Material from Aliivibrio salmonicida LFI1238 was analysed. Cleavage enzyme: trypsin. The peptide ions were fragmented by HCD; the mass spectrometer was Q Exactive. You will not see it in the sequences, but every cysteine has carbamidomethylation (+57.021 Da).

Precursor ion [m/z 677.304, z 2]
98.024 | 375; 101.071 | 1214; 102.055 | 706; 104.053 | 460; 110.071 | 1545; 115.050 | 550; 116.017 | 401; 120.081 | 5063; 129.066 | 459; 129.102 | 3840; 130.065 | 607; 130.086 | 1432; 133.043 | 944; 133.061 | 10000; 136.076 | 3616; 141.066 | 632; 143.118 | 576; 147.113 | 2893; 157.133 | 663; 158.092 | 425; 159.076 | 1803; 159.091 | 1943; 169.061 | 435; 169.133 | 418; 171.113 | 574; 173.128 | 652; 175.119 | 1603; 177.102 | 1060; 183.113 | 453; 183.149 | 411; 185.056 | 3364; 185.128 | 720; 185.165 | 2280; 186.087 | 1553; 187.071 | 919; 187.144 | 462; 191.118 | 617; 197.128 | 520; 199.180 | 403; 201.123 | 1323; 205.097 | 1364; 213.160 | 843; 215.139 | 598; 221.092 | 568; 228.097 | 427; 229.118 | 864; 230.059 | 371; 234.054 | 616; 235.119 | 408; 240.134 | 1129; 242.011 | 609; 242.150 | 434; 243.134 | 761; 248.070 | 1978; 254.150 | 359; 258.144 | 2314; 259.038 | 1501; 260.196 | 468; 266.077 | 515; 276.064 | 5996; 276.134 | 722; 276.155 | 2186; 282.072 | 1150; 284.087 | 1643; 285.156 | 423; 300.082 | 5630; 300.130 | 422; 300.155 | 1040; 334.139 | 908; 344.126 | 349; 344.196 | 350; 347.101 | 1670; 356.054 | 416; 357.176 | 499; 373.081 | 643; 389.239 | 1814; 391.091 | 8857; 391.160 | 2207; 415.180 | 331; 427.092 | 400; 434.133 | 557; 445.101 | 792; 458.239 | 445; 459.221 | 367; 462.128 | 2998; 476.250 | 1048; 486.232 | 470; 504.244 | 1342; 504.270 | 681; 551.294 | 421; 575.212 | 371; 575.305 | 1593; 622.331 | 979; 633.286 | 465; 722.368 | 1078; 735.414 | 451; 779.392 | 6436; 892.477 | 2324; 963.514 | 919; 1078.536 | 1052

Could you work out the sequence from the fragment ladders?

From precursor m/z 677.304 and charge 2+, the neutral mass comes to 1352.593 Da.

y series | from C-terminus | start H2O + H+ (19.018):
y1 147.113: +128.095 = K
y2 276.155: +129.042 = E
y3 389.239: +113.084 = L/I
y4 504.270: +115.031 = D
y5 575.305: +71.035 = A
y6 722.368: +147.063 = F
y7 779.392: +57.024 = G
y8 892.477: +113.085 = L/I
y9 963.514: +71.037 = A
y10 1078.536: +115.022 = D
Remaining mass between the last y ion and MH+: 275.06 = a gap that fits C(+57.02) + D (order open)

b-ion ladder, read starting at the N-terminus, from a single proton (1.007):
b2 276.064: +275.057 = a gap that fits C(+57.02) + D (order open)
b3 391.091: +115.027 = D
b4 462.128: +71.037 = A
b5 575.212: +113.084 = L/I

Reading, N- to C-terminus: (275.057 Da)DALGFADLEK (unresolved stretches are given as masses). L stands for leucine or isoleucine, which have the same mass.

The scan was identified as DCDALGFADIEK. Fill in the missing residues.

The gap of 275.057 is DC(cam), calculated 275.058.
Whole peptide: calculated 1352.592 Da, measured 1352.593.

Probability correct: 99%
Interpreted peaks: y(1) at 147.113, y(2) at 276.155, y(3) at 389.239, y(4) at 504.270, y(5) at 575.305, y(6) at 722.368, y(7) at 779.392, y(8) at 892.477, y(9) at 963.514, y(10) at 1078.536, b(2) at 276.064, b(3) at 391.091, b(4) at 462.128, b(5) at 575.212, y(1)-H2O at 129.102, y(1)-NH3 at 130.086, y(2)-H2O at 258.144, b(3)-H2O at 373.081, a(2) at 248.070, a(4) at 434.133, ALG internal at 242.150, GFA internal at 276.134, DAL internal at 300.155, FAD internal at 334.139, CDA internal at 347.101, DALG internal at 357.176, GFAD internal at 391.160, E immonium at 102.055, F immonium at 120.081, C(cam) immonium at 133.043